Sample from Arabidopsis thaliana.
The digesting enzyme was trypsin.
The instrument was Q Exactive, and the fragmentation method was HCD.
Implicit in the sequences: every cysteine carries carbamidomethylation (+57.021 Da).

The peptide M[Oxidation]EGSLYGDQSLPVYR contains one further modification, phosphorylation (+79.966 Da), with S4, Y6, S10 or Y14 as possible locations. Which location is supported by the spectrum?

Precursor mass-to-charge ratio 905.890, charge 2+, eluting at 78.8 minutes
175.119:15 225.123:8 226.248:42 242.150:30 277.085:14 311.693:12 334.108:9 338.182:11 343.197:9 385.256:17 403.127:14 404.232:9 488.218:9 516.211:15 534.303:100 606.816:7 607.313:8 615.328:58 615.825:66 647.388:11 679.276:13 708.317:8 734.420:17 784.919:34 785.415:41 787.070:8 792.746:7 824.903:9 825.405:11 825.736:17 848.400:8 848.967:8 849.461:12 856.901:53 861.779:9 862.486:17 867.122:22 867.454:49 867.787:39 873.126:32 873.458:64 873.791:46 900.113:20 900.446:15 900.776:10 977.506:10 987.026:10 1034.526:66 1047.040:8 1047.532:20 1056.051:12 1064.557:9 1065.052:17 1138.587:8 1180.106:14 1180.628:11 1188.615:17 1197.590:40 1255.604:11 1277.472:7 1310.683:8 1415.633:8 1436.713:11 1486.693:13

The ion evidence from y10 at 1197.590 and y11 at 1310.683 matches a modified S4 and not a modification on Y6. A fit to y6 at 734.420, y9 at 1034.526 and y10 at 1197.590 is obtained with S4 and not with S10. With the modification on S4 there is a fit to y4 at 534.303, y9 at 1034.526 and y10 at 1197.590; with it on Y14 there is not. The location is S4: M[Oxidation]EGS[Phospho]LYGDQSLPVYR.

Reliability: 0.99
Annotated peaks: 534.30 [y4]; 1034.53 [y9]; 856.90 [precursor-H3PO4++]; 1197.59 [y10]; 734.42 [y6]; 862.49 [y7]; 175.12 [y1]; 516.21 [b5-H3PO4]; 403.13 [b4-H3PO4]; 277.09 [b2]; 679.28 [b6-H3PO4]; 338.18 [y2]; 647.39 [y5]; 1436.71 [y13-H3PO4]; 977.51 [y8]; 334.11 [b3]; 1310.68 [y11]; 1277.47 [b11]